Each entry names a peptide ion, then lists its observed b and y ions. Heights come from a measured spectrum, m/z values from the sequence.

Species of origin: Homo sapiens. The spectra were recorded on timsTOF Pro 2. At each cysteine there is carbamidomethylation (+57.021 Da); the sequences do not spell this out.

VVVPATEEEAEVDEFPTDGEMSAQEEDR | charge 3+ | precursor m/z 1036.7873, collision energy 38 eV
290.146 (0.295) = y2
298.213 (0.862) = b3
419.188 (0.249) = y3
466.302 (0.184) = b5
483.203 (0.285) = y8^2
547.725 (0.256) = y9^2
548.231 (0.102) = y4
567.350 (0.164) = b6
576.235 (0.033) = y10^2
676.290 (0.157) = y5
684.273 (0.193) = y12^2
696.393 (0.272) = b7
732.799 (1.000) = y13^2
747.327 (0.229) = y6
806.333 (0.459) = y14^2
825.435 (0.207) = b8
834.359 (0.259) = y7
870.854 (0.384) = y15^2
928.368 (0.220) = y16^2
954.478 (0.079) = b9
965.399 (0.361) = y8
977.902 (0.246) = y17^2
1025.515 (0.226) = b10
1042.423 (0.177) = y18^2
1094.442 (0.174) = y9
1151.463 (0.210) = y10
1154.558 (0.177) = b11
1253.626 (0.030) = b12
1266.490 (0.193) = y11
1271.506 (0.197) = y22^2
1367.538 (0.115) = y12
1368.653 (0.072) = b13
1406.075 (0.246) = y25^2
1464.591 (0.171) = y13
1497.696 (0.036) = b14
1611.659 (0.157) = y14
1644.764 (0.226) = b15

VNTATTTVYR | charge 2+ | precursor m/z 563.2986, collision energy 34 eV
315.166 (0.354) = b3
338.182 (1.000) = y2
386.203 (0.300) = b4
437.251 (0.362) = y3
538.298 (0.569) = y4
639.346 (0.431) = y5
689.346 (0.300) = b7
740.394 (0.631) = y6
811.431 (0.769) = y7
912.479 (0.415) = y8
1026.521 (0.415) = y9

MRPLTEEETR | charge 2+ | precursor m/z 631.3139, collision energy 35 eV
276.167 (0.378) = y2
288.149 (0.340) = b2
405.209 (0.359) = y3
498.286 (0.141) = b4
534.252 (0.789) = y4
599.333 (0.436) = b5
663.294 (0.147) = y5
728.376 (0.442) = b6
764.342 (0.378) = y6
857.419 (0.237) = b7
877.426 (0.449) = y7
974.479 (1.000) = y8
986.461 (0.449) = b8
1087.509 (0.378) = b9